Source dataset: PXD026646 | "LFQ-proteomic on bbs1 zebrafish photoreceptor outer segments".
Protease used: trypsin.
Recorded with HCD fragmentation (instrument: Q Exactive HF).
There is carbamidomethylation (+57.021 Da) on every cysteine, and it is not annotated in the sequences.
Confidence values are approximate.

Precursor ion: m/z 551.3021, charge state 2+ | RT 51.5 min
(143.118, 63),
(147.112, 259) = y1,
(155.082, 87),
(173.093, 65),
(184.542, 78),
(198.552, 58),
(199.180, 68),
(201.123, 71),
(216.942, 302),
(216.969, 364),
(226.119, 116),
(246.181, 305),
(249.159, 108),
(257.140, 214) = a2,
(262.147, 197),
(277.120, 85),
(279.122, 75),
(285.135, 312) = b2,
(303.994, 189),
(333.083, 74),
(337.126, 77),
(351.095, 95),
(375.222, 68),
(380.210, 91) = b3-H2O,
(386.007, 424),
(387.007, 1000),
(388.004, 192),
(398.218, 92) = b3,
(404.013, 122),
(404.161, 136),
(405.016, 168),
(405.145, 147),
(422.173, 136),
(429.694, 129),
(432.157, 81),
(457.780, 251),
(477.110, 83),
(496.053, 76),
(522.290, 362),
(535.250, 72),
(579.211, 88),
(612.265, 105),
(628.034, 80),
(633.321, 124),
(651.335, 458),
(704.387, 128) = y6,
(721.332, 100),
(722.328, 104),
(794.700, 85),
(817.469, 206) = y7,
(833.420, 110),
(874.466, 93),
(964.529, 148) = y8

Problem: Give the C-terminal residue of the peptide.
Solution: Lysine [K].

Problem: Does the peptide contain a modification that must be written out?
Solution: No.

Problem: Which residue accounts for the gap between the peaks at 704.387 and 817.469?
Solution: The gap is 113.082, which matches leucine or isoleucine (L/I), residue mass 113.084.

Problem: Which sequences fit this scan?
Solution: HFIVEDTLK
Confidence in the match: fairly confident, 95%

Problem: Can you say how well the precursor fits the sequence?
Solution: Referenced to the computed m/z of 551.3006, the error is +2.8 ppm.

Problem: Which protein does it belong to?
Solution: Motile sperm domain-containing 2 (mospd2, A0A2R8QKX7), residues 61 to 69.